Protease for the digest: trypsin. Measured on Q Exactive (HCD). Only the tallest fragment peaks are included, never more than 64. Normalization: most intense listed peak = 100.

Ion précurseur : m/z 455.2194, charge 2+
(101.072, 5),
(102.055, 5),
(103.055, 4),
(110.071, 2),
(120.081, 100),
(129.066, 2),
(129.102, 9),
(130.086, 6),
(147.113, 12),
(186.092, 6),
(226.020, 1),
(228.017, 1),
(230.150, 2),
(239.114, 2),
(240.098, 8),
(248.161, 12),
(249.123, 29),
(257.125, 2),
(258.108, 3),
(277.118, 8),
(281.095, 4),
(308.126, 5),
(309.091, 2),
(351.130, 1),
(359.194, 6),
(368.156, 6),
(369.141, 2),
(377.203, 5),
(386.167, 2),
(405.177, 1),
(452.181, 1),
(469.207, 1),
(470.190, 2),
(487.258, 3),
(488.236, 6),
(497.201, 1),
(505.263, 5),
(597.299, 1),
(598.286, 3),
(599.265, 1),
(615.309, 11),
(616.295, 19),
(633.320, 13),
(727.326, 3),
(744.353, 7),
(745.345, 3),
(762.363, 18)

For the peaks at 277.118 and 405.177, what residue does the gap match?
The residue matching the gap of 128.059 is glutamine (Q), residue mass 128.059.

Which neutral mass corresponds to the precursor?
The neutral mass is 908.424 Da, from (m/z − 1.00728) × 2.

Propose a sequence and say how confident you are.
FEQQETK
Estimated confidence: 0.99
Alternative assignments: none in contention

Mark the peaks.
| m/z | ion |
|---|---|
| 101.072 | imm(Q) |
| 102.055 | imm(E) |
| 120.081 | imm(F) |
| 129.102 | y1-H2O |
| 130.086 | y1-NH3 |
| 147.113 | y1 |
| 230.150 | y2-H2O |
| 240.098 | int. EQ-H2O |
| 248.161 | y2 |
| 249.123 | a2 |
| 257.125 | int. QQ |
| 258.108 | int. EQ |
| 277.118 | b2 |
| 359.194 | y3-H2O |
| 368.156 | int. EQQ-H2O |
| 377.203 | y3 |
| 386.167 | int. EQQ |
| 405.177 | b3 |
| 488.236 | y4-NH3 |
| 505.263 | y4 |
| 615.309 | y5-H2O |
| 616.295 | y5-NH3 |
| 633.320 | y5 |
| 744.353 | y6-H2O |
| 762.363 | y6 |